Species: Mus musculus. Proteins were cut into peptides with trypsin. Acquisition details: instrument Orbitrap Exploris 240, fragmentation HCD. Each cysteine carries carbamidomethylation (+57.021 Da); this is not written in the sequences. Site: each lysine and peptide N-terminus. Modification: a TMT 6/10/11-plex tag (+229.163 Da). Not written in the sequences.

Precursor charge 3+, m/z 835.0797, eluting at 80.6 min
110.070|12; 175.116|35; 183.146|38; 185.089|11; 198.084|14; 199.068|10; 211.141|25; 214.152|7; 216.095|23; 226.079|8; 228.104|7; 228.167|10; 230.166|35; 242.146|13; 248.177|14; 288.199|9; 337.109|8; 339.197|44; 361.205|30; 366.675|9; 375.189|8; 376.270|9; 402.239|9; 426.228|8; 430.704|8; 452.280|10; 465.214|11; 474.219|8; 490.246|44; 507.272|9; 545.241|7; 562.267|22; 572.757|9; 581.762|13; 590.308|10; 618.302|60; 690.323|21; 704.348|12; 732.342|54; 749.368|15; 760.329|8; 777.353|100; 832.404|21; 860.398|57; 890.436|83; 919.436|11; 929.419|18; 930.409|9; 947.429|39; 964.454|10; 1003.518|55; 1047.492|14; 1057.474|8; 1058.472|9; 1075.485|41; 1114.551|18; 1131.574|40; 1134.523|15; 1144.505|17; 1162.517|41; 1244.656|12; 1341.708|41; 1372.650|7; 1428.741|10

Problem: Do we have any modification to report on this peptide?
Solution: No, none.

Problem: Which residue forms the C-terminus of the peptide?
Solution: The residue is arginine (R).

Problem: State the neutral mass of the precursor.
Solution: The neutral mass is 2502.217 Da, from (m/z − 1.00728) × 3.

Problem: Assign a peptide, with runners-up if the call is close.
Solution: MEQNQSQSPLQLLSQCNIR
Match confidence: very strong, 99%

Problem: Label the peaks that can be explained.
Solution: 175.116 y1, 183.146 internal PL-CO, 185.089 internal SP, 198.084 internal QS-H2O, 211.141 internal PL, 214.152 internal LQ-CO, 216.095 internal QS, 230.166 tag ion, 242.146 internal LQ, 288.199 y2, 339.197 internal PLQ, 361.205 b1, 402.239 y3, 426.228 internal QSPL, 452.280 internal PLQL, 490.246 b2, 545.241 y4-NH3, 562.267 y4, 590.308 a3, 618.302 b3, 690.323 y5, 704.348 a4, 732.342 b4, 760.329 y6-NH3, 777.353 y6, 832.404 a5, 860.398 b5, 890.436 y7, 919.436 a6, 929.419 b6-H2O, 930.409 b6-NH3, 947.429 b6, 1003.518 y8, 1047.492 a7, 1057.474 b7-H2O, 1058.472 b7-H2O isotope, 1075.485 b7, 1114.551 y9-NH3, 1131.574 y9, 1134.523 a8, 1144.505 b8-H2O, 1162.517 b8, 1244.656 y10, 1341.708 y11, 1372.650 b10, 1428.741 y12

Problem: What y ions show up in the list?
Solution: y1, y2, y3, y4, y5, y6, y7, y8, y9, y10, y11 and y12.

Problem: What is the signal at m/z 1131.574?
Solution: m/z 1131.574 is labelled y9, which refers to the last 9 residues (QLLSQCNIR), charge 1+.